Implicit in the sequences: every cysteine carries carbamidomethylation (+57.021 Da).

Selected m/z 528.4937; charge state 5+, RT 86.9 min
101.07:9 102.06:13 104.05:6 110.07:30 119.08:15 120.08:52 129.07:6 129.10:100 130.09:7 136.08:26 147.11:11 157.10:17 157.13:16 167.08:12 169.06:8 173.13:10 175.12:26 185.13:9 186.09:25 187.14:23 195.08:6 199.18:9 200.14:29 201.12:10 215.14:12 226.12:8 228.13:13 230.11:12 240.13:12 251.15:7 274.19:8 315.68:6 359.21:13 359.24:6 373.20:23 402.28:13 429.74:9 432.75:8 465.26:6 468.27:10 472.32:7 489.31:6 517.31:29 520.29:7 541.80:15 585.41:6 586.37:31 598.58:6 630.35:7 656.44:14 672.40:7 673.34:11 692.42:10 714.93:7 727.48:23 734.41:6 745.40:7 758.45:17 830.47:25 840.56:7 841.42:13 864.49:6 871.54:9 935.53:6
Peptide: TQEKEQIKTLNNKFASFIDKVR with an M+1 precursor
Estimated confidence: fairly confident, 90%
Theoretical neutral mass: 2636.4286 Da
Bond coverage: 8 of 21
Organism: Homo sapiens
Precursor neutral mass: 2637.432 Da (M+1 peak)
Peak identities:
101.07 9 immonium Q
102.06 13 immonium E
104.05 6 unknown
110.07 30 unknown
119.08 15 unknown
120.08 52 immonium F
129.07 6 unknown
129.10 100 unknown
130.09 7 unknown
136.08 26 unknown
147.11 11 unknown
157.10 17 unknown
157.13 16 unknown
167.08 12 unknown
169.06 8 unknown
173.13 10 unknown
175.12 26 y1
185.13 9 unknown
186.09 25 unknown
187.14 23 unknown
195.08 6 unknown
199.18 9 unknown
200.14 29 unknown
201.12 10 unknown
215.14 12 unknown
226.12 8 unknown
228.13 13 unknown
230.11 12 b2
240.13 12 unknown
251.15 7 unknown
274.19 8 y2
315.68 6 unknown
359.21 13 unknown
359.24 6 unknown
373.20 23 unknown
402.28 13 y3
429.74 9 unknown
432.75 8 y7(2+)
465.26 6 unknown
468.27 10 y8(2+)
472.32 7 unknown
489.31 6 unknown
517.31 29 y4
520.29 7 unknown
541.80 15 y9(2+)
585.41 6 unknown
586.37 31 unknown
598.58 6 unknown
630.35 7 unknown
656.44 14 unknown
672.40 7 unknown
673.34 11 unknown
692.42 10 unknown
714.93 7 unknown
727.48 23 unknown
734.41 6 unknown
745.40 7 unknown
758.45 17 unknown
830.47 25 unknown
840.56 7 unknown
841.42 13 unknown
864.49 6 y7
871.54 9 unknown
935.53 6 y8

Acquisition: The sample derives from Homo sapiens. Protease used: trypsin. The data were collected using HCD fragmentation.